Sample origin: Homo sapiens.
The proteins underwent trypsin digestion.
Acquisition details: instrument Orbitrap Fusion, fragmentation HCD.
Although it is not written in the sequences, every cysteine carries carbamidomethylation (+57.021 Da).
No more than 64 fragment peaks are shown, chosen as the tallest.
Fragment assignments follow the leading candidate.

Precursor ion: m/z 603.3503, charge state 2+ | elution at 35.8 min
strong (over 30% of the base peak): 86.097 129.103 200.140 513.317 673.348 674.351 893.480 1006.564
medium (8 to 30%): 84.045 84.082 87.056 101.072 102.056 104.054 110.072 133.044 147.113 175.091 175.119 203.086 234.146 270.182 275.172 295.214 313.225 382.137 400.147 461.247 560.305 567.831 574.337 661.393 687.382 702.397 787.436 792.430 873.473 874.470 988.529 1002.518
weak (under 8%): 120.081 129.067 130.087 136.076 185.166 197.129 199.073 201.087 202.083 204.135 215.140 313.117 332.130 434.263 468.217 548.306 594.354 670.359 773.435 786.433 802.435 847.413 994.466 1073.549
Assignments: 147.113 = y1 +K | 234.146 = y2 +S | 434.263 = y4 +TV | 548.306 = y5 +N | 661.393 = y6 +L | 792.430 = y7 +M | 893.480 = y8 +T | 1006.564 = y9 +L | 567.831 = y10²⁺ +K | 200.140 = b2 +AK | 313.225 = b3 +L | 129.103 = y1-H2O | 130.087 = y1-NH3 | 295.214 = b3-H2O | 84.082 = imm. K-NH3 | 86.097 = imm. L/I | 87.056 = imm. N | 104.054 = imm. M
Candidate: AKLTMLNTVSK
Confidence in the match: 99%
Modifications: none
Calculated mass: 1204.6849 Da
Share of listed intensity explained: 42%
Backbone bonds with an ion: 9 of 10
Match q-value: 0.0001
Protein match: Endophilin-A2 (SH3GL1, Q99961)
Location: 66-76
Order not fixed by the main ion series: T8-V9